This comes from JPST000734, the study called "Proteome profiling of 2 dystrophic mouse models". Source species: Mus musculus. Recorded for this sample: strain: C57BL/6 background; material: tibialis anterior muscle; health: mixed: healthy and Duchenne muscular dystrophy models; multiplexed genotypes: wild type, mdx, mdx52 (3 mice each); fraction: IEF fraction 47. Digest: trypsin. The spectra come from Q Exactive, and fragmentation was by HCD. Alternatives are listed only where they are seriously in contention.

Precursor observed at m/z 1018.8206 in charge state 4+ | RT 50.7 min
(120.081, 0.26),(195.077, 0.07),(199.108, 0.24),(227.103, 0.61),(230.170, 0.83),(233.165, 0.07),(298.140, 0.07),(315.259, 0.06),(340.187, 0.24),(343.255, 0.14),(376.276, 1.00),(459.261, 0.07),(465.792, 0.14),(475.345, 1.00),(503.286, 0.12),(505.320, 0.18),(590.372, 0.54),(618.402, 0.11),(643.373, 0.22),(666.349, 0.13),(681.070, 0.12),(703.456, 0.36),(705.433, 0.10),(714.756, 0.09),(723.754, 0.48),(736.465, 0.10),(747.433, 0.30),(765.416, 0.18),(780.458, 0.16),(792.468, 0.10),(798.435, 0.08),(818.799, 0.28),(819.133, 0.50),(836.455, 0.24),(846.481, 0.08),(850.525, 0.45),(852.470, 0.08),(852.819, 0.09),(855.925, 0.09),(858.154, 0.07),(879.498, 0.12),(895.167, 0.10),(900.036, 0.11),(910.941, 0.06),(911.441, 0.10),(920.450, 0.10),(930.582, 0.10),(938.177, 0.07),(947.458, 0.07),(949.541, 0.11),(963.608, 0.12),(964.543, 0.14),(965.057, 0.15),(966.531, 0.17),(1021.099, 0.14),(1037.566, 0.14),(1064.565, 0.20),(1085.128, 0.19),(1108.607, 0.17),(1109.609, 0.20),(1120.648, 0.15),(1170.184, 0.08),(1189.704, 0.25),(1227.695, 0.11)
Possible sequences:
  [+229.1629]-QGASK[+229.1629]PSK[+229.1629]PTEEIQAVDTQEAPEIFLDVK[+229.1629], probability 0.99
PTMs: a TMT 6/10/11-plex tag on the N-terminus, a TMT 6/10/11-plex tag on K5, a TMT 6/10/11-plex tag on K8 and a TMT 6/10/11-plex tag on K29; From protein: Titin (Ttn, A2ASS6); Protein positions: 15456-15484; Organism: Mus musculus
Assignments:
475.345,y(2)+
376.276,y(1)+
230.170,whole tag
227.103,int. PE
590.372,y(3)+
819.133,b(17)+++ isotope
723.754,b(14)+++
850.525,y(5)+
703.456,y(4)+
747.433,b(15)+++
818.799,b(17)+++
120.081,F immonium
1189.704,y(8)+
199.108,int. PT
340.187,int. PEI
643.373,b(12)+++
1064.565,y(17)-NH3++
1085.128,b(14)++
780.458,b(16)+++
1120.648,b(15)++
1021.099,b(13)++
465.792,b(5)++
963.608,y(6)+
681.070,b(13)+++
503.286,int. EIFL
900.036,b(11)++
1227.695,b(17)++
930.582,b(5)+
895.167,b(19)+++
736.465,b(8)++
1170.184,b(16)++
938.177,b(20)+++
298.140,int. EAP